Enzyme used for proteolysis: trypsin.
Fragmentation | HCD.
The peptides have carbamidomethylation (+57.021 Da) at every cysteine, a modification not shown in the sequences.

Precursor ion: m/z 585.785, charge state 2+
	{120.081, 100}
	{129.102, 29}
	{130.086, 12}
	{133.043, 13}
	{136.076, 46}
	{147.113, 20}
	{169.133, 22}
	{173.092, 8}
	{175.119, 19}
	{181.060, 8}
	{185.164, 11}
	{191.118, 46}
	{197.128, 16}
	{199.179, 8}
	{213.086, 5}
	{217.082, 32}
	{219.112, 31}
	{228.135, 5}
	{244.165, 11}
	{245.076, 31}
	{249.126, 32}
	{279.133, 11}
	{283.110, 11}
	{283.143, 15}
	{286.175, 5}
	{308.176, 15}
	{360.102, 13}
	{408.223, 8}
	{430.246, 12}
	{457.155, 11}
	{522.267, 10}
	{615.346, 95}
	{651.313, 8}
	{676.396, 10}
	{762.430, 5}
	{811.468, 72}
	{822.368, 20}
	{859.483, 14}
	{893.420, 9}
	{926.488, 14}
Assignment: DEDPVPEITR
Posterior probability: 0.99
Modifications: none
Bond coverage: 5 of 9
Measured neutral mass: 1169.555 Da
Cleavage: one end was not made by the enzyme
Identified fragments:
	{120.081, 100} (unknown)
	{129.102, 29} (unknown)
	{130.086, 12} (unknown)
	{133.043, 13} (unknown)
	{136.076, 46} (unknown)
	{147.113, 20} (unknown)
	{169.133, 22} (unknown)
	{173.092, 8} (unknown)
	{175.119, 19} (y1)
	{181.060, 8} (unknown)
	{185.164, 11} (unknown)
	{191.118, 46} (unknown)
	{197.128, 16} (unknown)
	{199.179, 8} (unknown)
	{213.086, 5} (unknown)
	{217.082, 32} (a2)
	{219.112, 31} (unknown)
	{228.135, 5} (unknown)
	{244.165, 11} (unknown)
	{245.076, 31} (b2)
	{249.126, 32} (unknown)
	{279.133, 11} (unknown)
	{283.110, 11} (unknown)
	{283.143, 15} (unknown)
	{286.175, 5} (unknown)
	{308.176, 15} (y5++)
	{360.102, 13} (b3)
	{408.223, 8} (unknown)
	{430.246, 12} (unknown)
	{457.155, 11} (b4)
	{522.267, 10} (unknown)
	{615.346, 95} (y5)
	{651.313, 8} (unknown)
	{676.396, 10} (unknown)
	{762.430, 5} (unknown)
	{811.468, 72} (y7)
	{822.368, 20} (unknown)
	{859.483, 14} (unknown)
	{893.420, 9} (unknown)
	{926.488, 14} (y8)